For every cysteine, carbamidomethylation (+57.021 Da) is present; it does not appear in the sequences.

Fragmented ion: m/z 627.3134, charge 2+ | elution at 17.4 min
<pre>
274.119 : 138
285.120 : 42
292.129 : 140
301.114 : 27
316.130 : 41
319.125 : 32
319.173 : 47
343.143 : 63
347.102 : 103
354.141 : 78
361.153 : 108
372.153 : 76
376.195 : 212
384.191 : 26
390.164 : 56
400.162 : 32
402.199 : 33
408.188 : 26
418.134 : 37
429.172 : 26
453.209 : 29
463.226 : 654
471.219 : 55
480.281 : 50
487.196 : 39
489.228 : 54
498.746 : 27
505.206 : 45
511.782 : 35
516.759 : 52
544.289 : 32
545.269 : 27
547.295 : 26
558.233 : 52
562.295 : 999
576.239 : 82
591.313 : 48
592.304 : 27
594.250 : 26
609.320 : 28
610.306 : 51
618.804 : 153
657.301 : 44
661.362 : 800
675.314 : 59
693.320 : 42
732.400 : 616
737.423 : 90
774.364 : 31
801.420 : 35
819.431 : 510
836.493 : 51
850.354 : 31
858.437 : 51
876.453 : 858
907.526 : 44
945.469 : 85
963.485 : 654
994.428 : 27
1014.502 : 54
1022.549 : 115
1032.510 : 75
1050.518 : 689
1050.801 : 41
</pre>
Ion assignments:
b3	347.102
b4	418.134
y4	480.281
y9^2	511.782
y10^2	547.295
y5-H2O	591.313
y5-NH3	592.304
y5	609.320
parent-NH3^2	618.804
y6	737.423
y7	836.493
y8	907.526
b9	994.428
y9	1022.549
Candidates:
1) CADAVKEYGIK - 0.90
Modified residues: only the fixed ones
Elemental formula: C54H88N14O18S
Monoisotopic mass: 1252.6122 Da
Mass error: +0.1 ppm
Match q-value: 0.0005
Organism: Escherichia coli

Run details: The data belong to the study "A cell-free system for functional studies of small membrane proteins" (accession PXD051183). Sample: Escherichia coli. Conditions of this sample: extract: anti-FLAG magnetic bead pull-down. The peptides come from proteins digested with trypsin. The instrument was Orbitrap Exploris 480.